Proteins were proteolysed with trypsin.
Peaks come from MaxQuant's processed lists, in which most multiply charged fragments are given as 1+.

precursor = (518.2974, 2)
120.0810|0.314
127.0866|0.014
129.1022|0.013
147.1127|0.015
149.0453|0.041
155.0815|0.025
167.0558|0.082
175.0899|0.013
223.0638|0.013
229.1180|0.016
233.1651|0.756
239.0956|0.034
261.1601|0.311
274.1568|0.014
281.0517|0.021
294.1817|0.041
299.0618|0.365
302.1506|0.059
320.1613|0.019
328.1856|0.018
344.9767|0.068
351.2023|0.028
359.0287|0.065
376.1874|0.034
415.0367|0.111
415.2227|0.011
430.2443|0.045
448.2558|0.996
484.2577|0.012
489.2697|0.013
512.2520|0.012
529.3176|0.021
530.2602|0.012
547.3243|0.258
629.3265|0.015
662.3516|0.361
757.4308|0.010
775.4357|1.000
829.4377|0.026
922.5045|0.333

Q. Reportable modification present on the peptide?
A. None to report.

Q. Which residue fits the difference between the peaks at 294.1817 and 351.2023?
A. The step is 57.0206; glycine (G) has residue mass 57.0215 and matches it.

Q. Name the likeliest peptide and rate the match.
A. {"LFLDVPGFK": "near certain"}

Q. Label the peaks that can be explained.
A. 147.11 [y1] | 294.18 [y2] | 351.20 [y3] | 448.26 [y4] | 547.32 [y5] | 662.35 [y6] | 775.44 [y7] | 922.50 [y8] | 261.16 [b2] | 489.27 [b4] | 129.10 [y1-H2O] | 430.24 [y4-H2O] | 757.43 [y7-H2O] | 233.17 [a2] | 127.09 [internal-PG-CO] | 155.08 [internal-PG] | 229.12 [internal-LD] | 302.15 [internal-PGF] | 328.19 [internal-LDV] | 376.19 [internal-FLD] | 120.08 [imm(F)]

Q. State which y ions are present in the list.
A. y1, y2, y3, y4, y5, y6, y7 and y8.

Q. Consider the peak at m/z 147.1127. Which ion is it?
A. m/z 147.1127: y1, the last residue (K), charge 1+.